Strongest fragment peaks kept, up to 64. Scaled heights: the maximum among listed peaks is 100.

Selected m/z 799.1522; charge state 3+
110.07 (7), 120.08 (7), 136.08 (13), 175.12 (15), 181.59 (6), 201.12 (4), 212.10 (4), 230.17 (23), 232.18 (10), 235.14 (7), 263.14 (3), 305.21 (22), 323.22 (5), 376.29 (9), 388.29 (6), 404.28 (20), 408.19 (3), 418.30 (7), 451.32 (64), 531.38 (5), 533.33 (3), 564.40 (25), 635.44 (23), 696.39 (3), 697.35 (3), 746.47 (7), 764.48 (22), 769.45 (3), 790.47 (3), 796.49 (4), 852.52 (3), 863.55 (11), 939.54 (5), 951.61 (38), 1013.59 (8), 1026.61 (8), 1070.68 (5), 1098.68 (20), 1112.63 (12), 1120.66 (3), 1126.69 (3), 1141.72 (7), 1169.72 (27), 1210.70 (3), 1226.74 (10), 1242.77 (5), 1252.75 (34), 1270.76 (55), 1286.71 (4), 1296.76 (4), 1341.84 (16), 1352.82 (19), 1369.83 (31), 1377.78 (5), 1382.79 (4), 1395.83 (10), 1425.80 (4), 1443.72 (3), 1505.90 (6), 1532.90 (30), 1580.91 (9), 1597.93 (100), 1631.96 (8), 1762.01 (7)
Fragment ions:
ion	m/z
y1	451.32
y2	564.40
y3	635.44
y4	764.48
y5	863.55
y6	1026.61
y8	1226.74
b1	404.28
b3	951.61
b4	1098.68
b5	1169.72
b6	1270.76
b7	1369.83
b8	1532.90
b9	1631.96
y4-H2O	746.47
b6-H2O	1252.75
a1	376.29
a4	1070.68
a5	1141.72
a6	1242.77
a7	1341.84
internal-TV	201.12
internal-VY-CO	235.14
internal-VY	263.14
immonium F	120.08
immonium Y	136.08
tag ion	305.21
Candidate peptides:
- [+304.2071]-VK[+304.2071]DFATVYVEAIK[+304.2071] 0.99
Modified residues: a TMTpro tag on the N-terminus, a TMTpro tag on K2 and a TMTpro tag on K13
Molecular formula: C94[13C]21H186N18[15N]6O29
Calculated mass: 2394.4344 Da
Mass error: +0.1 ppm
Cleavages seen: 11 of 12
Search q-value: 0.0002
Source protein: Apolipoprotein A-I (APOA1, P15497)
Position in protein: 34-46
Precursor neutral mass: 2394.435 Da
Stretches of unproven order: K2-D3

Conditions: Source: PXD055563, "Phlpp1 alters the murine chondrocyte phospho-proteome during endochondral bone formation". Sample species: Mus musculus. The proteins underwent trypsin digestion. Run on Orbitrap Fusion Lumos.